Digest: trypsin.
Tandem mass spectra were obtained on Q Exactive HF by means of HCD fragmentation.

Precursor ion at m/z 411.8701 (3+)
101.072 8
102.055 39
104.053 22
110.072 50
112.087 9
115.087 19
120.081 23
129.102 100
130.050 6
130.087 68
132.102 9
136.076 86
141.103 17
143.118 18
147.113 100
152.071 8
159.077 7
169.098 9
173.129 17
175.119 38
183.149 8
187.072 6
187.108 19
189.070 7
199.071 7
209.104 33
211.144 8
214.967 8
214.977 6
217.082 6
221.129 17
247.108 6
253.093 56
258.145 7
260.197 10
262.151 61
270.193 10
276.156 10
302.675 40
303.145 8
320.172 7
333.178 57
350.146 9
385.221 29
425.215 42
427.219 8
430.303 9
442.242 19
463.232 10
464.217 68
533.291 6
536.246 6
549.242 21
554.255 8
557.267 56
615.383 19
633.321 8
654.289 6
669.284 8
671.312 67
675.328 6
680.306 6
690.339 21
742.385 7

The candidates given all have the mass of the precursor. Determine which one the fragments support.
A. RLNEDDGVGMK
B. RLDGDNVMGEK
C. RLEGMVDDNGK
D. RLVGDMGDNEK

Selected: B, RLDGDNVMGEK. b and y ions that find a matching peak: 2 for A, 9 for B, 2 for C and 3 for D.

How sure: very strong
Marked peaks: [(102.055, "imm(E)"), (104.053, "imm(M)"), (112.087, "imm(R-17)"), (129.102, "y1-18"), (130.087, "y1-17"), (147.113, "y1"), (258.145, "y2-18"), (270.193, "b2"), (276.156, "y2"), (333.178, "y3"), (385.221, "b3"), (425.215, "b4-17"), (442.242, "b4"), (464.217, "y4"), (557.267, "b5"), (654.289, "b6-17"), (671.312, "b6")]